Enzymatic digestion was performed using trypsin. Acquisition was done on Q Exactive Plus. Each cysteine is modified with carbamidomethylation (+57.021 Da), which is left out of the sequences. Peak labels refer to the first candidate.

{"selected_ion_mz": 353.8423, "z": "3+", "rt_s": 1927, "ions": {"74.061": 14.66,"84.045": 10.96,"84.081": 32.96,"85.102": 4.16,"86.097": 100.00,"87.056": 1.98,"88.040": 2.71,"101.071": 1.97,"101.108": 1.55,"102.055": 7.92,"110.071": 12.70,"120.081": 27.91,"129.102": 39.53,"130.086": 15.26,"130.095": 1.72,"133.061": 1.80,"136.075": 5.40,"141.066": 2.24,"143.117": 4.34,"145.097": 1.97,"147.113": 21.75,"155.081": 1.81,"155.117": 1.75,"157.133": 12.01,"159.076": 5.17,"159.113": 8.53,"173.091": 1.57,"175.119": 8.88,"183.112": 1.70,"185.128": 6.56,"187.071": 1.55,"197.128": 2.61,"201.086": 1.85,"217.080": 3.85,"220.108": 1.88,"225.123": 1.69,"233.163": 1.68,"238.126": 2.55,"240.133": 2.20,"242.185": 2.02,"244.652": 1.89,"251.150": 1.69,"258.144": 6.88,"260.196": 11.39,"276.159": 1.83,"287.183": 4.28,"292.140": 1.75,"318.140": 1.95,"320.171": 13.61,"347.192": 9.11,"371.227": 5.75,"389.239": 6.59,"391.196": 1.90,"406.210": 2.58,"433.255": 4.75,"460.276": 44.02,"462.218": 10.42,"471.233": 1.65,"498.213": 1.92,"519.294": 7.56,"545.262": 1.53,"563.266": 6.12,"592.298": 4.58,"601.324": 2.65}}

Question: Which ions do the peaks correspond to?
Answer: 147.113 = y(1) +K, 74.061 = y(1)^2, 276.159 = y(2) +E, 347.192 = y(3) +A, 462.218 = y(4) +D, 563.266 = y(5) +T, 129.102 = y(1)-18, 130.086 = y(1)-17, 258.144 = y(2)-18, 545.262 = y(5)-18, 183.112 = b(2)-64, 320.171 = b(3)-64, 433.255 = b(4)-64, 84.045 = imm. E-18, 84.081 = imm. K-17, 86.097 = imm. L/I, 88.040 = imm. D, 101.108 = imm. K, 102.055 = imm. E, 110.071 = imm. H

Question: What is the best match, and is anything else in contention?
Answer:
  M[+15.9949]VHLTDAEK - 98%

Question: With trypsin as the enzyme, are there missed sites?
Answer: Missed sites: 0.

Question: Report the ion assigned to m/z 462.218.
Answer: For m/z 462.218, the assignment is y(4): the last 4 residues (DAEK), charge 1+.

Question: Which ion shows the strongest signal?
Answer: The m/z 86.097 peak is imm. L/I, meaning the immonium ion of leucine or isoleucine.

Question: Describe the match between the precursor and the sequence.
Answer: The m/z calculates to 353.8428, so the error is -1.5 ppm.